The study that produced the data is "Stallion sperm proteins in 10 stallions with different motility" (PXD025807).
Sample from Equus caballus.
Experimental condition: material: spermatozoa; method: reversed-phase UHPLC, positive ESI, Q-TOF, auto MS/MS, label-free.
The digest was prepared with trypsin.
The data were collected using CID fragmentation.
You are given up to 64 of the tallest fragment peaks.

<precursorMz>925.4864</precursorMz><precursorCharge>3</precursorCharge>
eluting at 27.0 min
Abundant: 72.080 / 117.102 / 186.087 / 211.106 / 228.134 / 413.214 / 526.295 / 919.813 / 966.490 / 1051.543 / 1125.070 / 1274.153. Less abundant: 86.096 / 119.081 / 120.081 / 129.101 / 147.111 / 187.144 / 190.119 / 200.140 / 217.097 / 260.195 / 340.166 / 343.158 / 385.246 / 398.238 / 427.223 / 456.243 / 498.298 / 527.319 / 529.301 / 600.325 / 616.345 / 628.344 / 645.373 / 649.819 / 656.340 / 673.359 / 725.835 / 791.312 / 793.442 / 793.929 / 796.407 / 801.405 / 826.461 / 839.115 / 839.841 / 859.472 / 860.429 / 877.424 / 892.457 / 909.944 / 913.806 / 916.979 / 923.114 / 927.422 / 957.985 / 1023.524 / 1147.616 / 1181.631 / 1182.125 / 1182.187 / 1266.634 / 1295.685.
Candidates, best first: {"VQGQLFGILTTTAQEGGHYDGVEIIK": "90%"}
Mods: none | Formula: C124H196N32O40 | Mass error: +3.1 ppm | Observed mass: 2773.437 Da | Residues the ladder does not order: G3-Q4, G7-I8, T10-E23
Peak annotations:
147.111,y1
260.195,y2
187.144,y3(2+)
909.944,y17(2+)
966.490,y18(2+)
1051.543,y20(2+)
1125.070,y21(2+)
1181.631,y22(2+)
1274.153,y24(2+)
892.457,y25(3+)
228.134,b2
413.214,b4
526.295,b5
673.359,b6
129.101,y1-18
649.819,y12-18(2+)
957.985,y18-17(2+)
211.106,b2-17
656.340,b6-17
200.140,a2
498.298,a5
645.373,a6
919.813,p-17(3+)
186.087,int(QG)
385.246,int(GILT)
72.080,V immonium
86.096,L/I immonium
120.081,F immonium
1182.125,y22(2+) iso1